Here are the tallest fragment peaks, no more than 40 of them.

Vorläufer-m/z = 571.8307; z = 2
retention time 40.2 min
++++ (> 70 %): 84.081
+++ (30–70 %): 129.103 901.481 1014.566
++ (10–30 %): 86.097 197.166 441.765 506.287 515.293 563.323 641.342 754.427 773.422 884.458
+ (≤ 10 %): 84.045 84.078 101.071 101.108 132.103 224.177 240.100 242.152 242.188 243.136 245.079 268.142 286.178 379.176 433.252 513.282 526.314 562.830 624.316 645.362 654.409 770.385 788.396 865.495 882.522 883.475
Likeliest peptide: KLQQRIDEL
Assignment confidence: confident, 99%
Other contenders: none close
Modified residues: none
Molecular formula: C49H87N15O16
Calculated mass: 1141.6455 Da
Precursor error: +1.2 ppm
Share of listed intensity explained: 72%
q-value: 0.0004
Identified fragments:
* 84.045 = immonium E-18
* 84.081 = immonium K-17
* 86.097 = immonium L/I
* 101.071 = immonium Q
* 101.108 = a1
* 132.103 = y1
* 224.177 = b2-18
* 242.152 = int LQ
* 242.188 = b2
* 243.136 = y2-18
* 245.079 = int DE
* 433.252 = b7-17^2
* 441.765 = b7^2
* 506.287 = b8^2
* 513.282 = int QRID
* 526.314 = int LQQR
* 562.830 = parent-18^2
* 563.323 = parent-17^2
* 645.362 = y5
* 654.409 = b5
* 773.422 = y6
* 865.495 = b7-17
* 882.522 = b7
* 883.475 = y7-18
* 884.458 = y7-17
* 901.481 = y7
* 1014.566 = y8

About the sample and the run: Sample species: Homo sapiens. Sample details: run type: fraction series; strain: SK-N-MC expressing HLA-A*02:01; material: cells; health: Ewing sarcoma; treatment: interferon gamma; dose: 100 IU/mL; time: 24 h; extract: HLA class I peptides (bb7.2 immunoprecipitation); fraction: 7. Data were acquired on peptides that had not been treated with a protease. The measurements used Orbitrap Fusion as the mass spectrometer and HCD for fragmentation.